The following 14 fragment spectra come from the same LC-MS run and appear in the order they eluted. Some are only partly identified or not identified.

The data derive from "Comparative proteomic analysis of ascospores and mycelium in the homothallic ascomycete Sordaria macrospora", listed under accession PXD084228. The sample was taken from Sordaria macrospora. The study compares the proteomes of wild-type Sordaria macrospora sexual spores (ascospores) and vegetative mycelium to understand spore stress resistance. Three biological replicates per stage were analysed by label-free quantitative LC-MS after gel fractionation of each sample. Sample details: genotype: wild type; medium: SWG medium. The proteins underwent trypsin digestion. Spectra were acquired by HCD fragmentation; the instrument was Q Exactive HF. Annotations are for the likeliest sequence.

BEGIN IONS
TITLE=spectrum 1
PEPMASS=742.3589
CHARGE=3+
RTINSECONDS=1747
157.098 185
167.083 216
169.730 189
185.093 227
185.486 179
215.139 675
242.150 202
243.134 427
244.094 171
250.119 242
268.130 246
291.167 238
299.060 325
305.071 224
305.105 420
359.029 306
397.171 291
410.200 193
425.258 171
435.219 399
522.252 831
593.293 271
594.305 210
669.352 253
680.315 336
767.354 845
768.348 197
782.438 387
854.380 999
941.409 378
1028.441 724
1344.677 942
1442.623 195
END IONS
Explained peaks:
y3 +GSK	291.167
y5 +GS	435.219
y6 +S	522.252
y7 +A	593.293
y8 +S	680.315
y9 +S	767.354
y10 +S	854.380
y11 +S	941.409
y12 +S	1028.441
y16	1442.623
b2 +EL	243.134
b6	669.352
b7 +L	782.438
a2	215.139
internal PS-CO	157.098
internal PS	185.093
internal LQ	242.150
Sequences that fit:
  ELLQQGLPSTESSSSSASGSGSK at M+1 (confidence 98%)
PTMs: none
Source protein: 4'-phosphopantetheinyl transferase domain-containing protein (SMACR_00760, A0A8S8ZZY8)
Protein positions: 146-168

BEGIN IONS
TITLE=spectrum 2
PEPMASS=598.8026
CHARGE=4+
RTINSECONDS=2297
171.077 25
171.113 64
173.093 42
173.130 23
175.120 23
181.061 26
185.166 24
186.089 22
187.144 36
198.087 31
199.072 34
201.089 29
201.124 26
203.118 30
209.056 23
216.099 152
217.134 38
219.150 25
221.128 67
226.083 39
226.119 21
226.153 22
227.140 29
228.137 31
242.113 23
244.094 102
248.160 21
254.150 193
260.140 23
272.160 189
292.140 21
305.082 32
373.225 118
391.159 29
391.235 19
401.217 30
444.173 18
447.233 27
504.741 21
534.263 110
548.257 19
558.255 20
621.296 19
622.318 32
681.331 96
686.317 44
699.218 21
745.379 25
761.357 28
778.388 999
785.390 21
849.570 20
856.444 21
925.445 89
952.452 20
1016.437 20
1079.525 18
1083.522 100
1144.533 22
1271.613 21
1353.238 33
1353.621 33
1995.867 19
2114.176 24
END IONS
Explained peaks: nothing assigned
Sequences that fit: unidentified

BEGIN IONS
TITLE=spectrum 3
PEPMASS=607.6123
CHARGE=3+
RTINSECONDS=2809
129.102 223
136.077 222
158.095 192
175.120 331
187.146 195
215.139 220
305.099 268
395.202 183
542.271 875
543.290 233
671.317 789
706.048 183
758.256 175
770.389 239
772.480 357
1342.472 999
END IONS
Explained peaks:
y1 +R	175.120
y3 +GY	395.202
y4 +F	542.271
y5 +E	671.317
y6 +V	770.389
y1-NH3	158.095
a2	215.139
imm Y	136.077
Sequences that fit:
  LESSGGGEEGFVEFGYR at M+1 (confidence 90%)
PTMs: none
Source protein: Interferon-related developmental regulator N-terminal domain-containing protein (SMACR_07832, A0A8S8ZRL4)
Protein positions: 385-401

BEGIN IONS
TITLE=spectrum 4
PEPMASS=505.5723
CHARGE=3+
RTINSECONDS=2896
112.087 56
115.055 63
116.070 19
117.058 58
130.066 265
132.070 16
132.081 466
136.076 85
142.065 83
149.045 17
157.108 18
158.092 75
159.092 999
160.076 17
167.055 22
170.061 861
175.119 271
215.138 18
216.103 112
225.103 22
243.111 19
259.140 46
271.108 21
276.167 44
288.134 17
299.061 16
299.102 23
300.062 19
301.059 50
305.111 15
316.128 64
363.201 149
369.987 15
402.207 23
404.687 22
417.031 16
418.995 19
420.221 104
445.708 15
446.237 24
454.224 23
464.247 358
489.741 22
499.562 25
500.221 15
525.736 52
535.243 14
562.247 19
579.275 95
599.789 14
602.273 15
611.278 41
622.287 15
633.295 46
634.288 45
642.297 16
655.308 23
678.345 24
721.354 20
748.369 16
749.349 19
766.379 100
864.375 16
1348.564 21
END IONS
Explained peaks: nothing assigned
Sequences that fit: no reliable match

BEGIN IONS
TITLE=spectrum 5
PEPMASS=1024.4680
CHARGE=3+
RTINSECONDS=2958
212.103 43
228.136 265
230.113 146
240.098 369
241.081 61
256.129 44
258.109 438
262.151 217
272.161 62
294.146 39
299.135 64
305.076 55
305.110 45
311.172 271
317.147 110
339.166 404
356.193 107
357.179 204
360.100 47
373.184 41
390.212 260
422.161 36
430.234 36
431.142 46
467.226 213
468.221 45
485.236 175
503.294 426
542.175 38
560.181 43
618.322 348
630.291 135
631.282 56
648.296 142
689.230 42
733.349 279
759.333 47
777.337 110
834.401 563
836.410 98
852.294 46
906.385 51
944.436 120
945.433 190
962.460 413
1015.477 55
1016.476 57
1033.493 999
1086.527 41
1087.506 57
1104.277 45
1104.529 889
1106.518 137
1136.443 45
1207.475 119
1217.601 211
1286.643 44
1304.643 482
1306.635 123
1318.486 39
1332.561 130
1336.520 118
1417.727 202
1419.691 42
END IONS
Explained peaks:
y2 +SR	262.151
y3 +Q	390.212
y4 +I	503.294
y5 +D	618.322
y6 +D	733.349
y7 +T	834.401
y8 +Q	962.460
y9 +A	1033.493
y10 +A	1104.529
y12 +SL	1304.643
y13 +L	1417.727
b2 +EQ	258.109
b3 +V	357.179
b4 +Q	485.236
b5 +Y	648.296
b6 +E	777.337
b7 +E	906.385
b9 +DD	1136.443
b10 +A	1207.475
b11 +E	1336.520
y3-NH3	373.184
y8-H2O	944.436
y8-NH3	945.433
y9-H2O	1015.477
y10-H2O	1086.527
y10-NH3	1087.506
y12-H2O	1286.643
b2-H2O	240.098
b2-NH3	241.081
b3-H2O	339.166
b4-H2O	467.226
b5-H2O	630.291
b6-H2O	759.333
a2	230.113
internal QV	228.136
internal SLA	272.161
internal STQ-H2O	299.135
internal STQ	317.147
internal QVQ	356.193
internal EDDA	431.142
y9-H2O M+1	1016.476
Sequences that fit:
  EQVQYEEDDAESTQLSLAAQTDDIQSR at M+2 (confidence 98%)
PTMs: none
Source protein: Eukaryotic translation initiation factor 3 subunit L (SMACR_00095, A0A8S8ZTP2)
Protein positions: 31-57

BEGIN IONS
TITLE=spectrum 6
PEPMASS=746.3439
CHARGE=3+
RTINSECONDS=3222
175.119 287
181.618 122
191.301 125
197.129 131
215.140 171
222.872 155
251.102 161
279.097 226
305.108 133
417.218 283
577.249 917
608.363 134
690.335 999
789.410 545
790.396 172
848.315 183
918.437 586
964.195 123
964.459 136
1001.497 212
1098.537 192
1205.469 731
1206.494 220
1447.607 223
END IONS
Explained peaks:
y5	577.249
y6 +L	690.335
y7 +V	789.410
b12	1447.607
Sequences that fit:
  AWQRSDDYPQEAVLDEDAK at M+1 (confidence 50%)

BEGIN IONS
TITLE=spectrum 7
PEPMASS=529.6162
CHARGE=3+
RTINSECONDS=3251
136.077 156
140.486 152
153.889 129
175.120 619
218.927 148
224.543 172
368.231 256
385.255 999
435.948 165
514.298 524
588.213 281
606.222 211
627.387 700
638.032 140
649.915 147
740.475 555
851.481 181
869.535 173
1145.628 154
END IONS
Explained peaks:
y1 +R	175.120
y3 +PL	385.255
y4 +E	514.298
y5 +I	627.387
y6 +L	740.475
b6	606.222
y3-NH3	368.231
b6-H2O	588.213
Sequences that fit:
  M[Oxidation]TN[Deamidated]GQGLQLIEPLR (confidence 80%)

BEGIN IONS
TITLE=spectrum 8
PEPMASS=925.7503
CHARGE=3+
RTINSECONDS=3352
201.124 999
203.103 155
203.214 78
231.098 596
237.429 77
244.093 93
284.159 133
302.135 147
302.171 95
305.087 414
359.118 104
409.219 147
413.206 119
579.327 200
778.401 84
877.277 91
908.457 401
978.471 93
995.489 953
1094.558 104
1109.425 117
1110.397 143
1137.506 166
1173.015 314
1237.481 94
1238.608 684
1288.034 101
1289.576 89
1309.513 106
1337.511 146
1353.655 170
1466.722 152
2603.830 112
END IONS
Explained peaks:
y3 +YAR	409.219
y5 +GL	579.327
y8 +SNQ	908.457
y9 +S	995.489
y10 +V	1094.558
y12 +GS	1238.608
y14 +LD	1466.722
y21++	1137.506
y22++ +A	1173.015
b2 +TV	201.124
b3 +T	302.171
b12	1309.513
y9-NH3	978.471
b3-H2O	284.159
b4-H2O	413.206
internal TE-CO	203.103
internal TE	231.098
internal TEA	302.135
Sequences that fit:
  TVTEAGDFSYTDLDGSVSSNQGLYAR plus a sodium ion in place of a proton (+21.982 Da), site not determined (confidence 40%)

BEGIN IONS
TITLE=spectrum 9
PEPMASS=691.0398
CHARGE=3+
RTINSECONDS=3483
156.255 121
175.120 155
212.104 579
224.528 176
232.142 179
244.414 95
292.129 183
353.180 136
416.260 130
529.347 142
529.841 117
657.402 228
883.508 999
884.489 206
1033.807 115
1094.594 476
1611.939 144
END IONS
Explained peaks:
y1 +R	175.120
y2 +G	232.142
y4 +AI	416.260
y5 +L	529.347
y6 +Q	657.402
y8 +PE	883.508
y10 +PN	1094.594
internal PN	212.104
internal YQ	292.129
Sequences that fit:
  ATYQALLSQPNPEQLAIGR at M+1 (confidence 90%)
PTMs: none
Source protein: Small ribosomal subunit protein uS5m (SMACR_02484, A0A8S8ZKR6)
Protein positions: 440-458

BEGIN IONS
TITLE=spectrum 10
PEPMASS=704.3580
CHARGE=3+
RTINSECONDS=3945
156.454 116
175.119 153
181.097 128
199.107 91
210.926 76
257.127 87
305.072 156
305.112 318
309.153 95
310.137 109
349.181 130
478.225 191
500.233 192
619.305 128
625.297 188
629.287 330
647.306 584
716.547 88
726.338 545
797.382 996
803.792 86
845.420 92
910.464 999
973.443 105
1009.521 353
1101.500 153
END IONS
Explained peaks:
y1 +R	175.119
y3 +SS	349.181
y4 +E	478.225
y5 +F	625.297
y6 +T	726.338
y7 +A	797.382
y8 +L	910.464
y9 +V	1009.521
b2 +TP	199.107
b5 +TEA	500.233
b6 +F	647.306
b8 +PT	845.420
b9 +Q	973.443
b10 +Q	1101.500
b2-H2O	181.097
b6-H2O	629.287
a6	619.305
Sequences that fit:
  TPTEAFPTQQVLATFESSR at M+1 (confidence 99%)
PTMs: none
Source protein: Mitochondrial ribosomal protein MRP51 (SMACR_07373, A0A8S8ZP16)
Protein positions: 41-59

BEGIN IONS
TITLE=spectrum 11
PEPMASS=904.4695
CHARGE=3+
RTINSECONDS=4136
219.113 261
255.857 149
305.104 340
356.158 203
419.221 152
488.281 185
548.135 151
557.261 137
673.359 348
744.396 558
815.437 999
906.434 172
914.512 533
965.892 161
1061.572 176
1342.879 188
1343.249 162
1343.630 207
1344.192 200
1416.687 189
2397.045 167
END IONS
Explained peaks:
y5	488.281
y8 +GGA	673.359
y9 +A	744.396
y10 +A	815.437
y11 +V	914.512
y12 +F	1061.572
b2 +FA	219.113
b9-H2O	906.434
internal PSGN	356.158
Sequences that fit:
  FAVEGGLYSVAISPSGNFVAAGGAGGNIK at M+1 (confidence 85%)
PTMs: none
Source protein: WD40 repeat-like protein (SMACR_05993, A0A8S8ZQU4)
Protein positions: 408-436

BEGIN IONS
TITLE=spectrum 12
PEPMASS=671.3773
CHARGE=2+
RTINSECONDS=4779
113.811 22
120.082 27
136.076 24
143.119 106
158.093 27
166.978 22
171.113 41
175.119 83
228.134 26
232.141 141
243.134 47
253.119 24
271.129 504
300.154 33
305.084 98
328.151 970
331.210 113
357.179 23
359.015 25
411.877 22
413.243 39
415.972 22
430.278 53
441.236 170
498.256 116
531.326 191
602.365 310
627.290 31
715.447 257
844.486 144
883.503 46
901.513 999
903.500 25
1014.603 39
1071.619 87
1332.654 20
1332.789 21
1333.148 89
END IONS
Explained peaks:
y1 +R	175.119
y2 +G	232.141
y3 +V	331.210
y4 +V	430.278
y5 +T	531.326
y6 +A	602.365
y7 +L	715.447
y8 +E	844.486
y9 +G	901.513
y10 +I	1014.603
y11 +G	1071.619
b2 +[Formyl]-EI	271.129
b3 +G	328.151
b4 +I	441.236
b5 +G	498.256
y1-NH3	158.093
y9-H2O	883.503
b2-H2O	253.119
a2	243.134
a3	300.154
a4	413.243
internal IG-CO	143.119
internal IG	171.113
internal GIG	228.134
internal GIGE	357.179
Sequences that fit:
  [Formyl]-EIGIGELATVVGR (confidence 90%)
PTMs: formylation on the N-terminus

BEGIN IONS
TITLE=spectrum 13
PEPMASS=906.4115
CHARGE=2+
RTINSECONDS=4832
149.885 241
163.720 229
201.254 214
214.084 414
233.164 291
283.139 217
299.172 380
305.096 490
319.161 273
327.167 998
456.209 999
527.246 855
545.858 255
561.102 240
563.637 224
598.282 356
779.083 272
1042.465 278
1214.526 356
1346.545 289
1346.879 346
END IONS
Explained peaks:
y3 +DGK	319.161
y9	1042.465
y11 +AT	1214.526
b2 +[Formyl]-NA	214.084
b3 +L	327.167
b4 +E	456.209
b5 +A	527.246
b6 +A	598.282
a3	299.172
Sequences that fit:
  [Formyl]-NALEAAATC[Carbamidomethyl]ASEYLDGK (confidence 40%)

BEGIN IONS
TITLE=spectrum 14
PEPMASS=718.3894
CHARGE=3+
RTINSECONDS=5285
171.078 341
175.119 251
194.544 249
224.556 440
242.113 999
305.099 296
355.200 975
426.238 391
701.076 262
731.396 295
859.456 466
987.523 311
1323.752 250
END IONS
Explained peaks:
y1 +R	175.119
y7	731.396
y9 +GA	859.456
y10 +Q	987.523
b2 +[Formyl]-AA	171.078
b3 +A	242.113
b4 +L	355.200
b5 +A	426.238
Sequences that fit:
  [Formyl]-AAALAAAQSAAAAVQGAAATVVDR (confidence 40%)